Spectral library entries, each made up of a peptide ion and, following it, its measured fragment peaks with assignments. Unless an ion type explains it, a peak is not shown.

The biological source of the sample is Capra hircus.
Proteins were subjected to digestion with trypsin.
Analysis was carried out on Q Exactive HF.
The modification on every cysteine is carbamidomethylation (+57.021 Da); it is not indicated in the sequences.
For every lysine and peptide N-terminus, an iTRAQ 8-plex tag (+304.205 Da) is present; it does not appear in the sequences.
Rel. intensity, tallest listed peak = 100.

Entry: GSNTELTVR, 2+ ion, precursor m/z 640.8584
```text
m_z=1088.581; height=10.41; label=b8-H2O
m_z=989.522; height=9.41; label=b7-H2O
m_z=919.487; height=22.00; label=y8
m_z=906.473; height=14.88; label=b6
m_z=832.455; height=13.94; label=y7
m_z=815.436; height=11.74; label=y7-NH3
m_z=793.396; height=58.95; label=b5
m_z=765.399; height=7.83; label=a5
m_z=718.409; height=10.20; label=y6
m_z=664.351; height=19.02; label=b4
m_z=646.341; height=7.55; label=b4-H2O
m_z=636.357; height=8.33; label=a4
m_z=617.361; height=11.19; label=y5
m_z=563.300; height=20.34; label=b3
m_z=488.319; height=43.56; label=y4
m_z=449.261; height=7.62; label=b2
m_z=375.235; height=11.22; label=y3
m_z=362.230; height=26.08; label=b1
m_z=358.210; height=12.24; label=y3-NH3
m_z=274.189; height=11.68; label=y2
m_z=257.161; height=15.86; label=y2-NH3
m_z=175.119; height=100.00; label=y1
m_z=158.093; height=18.24; label=y1-NH3
m_z=112.087; height=10.87; label=immonium R-NH3
m_z=102.055; height=7.57; label=immonium E
```
ID confidence: 99%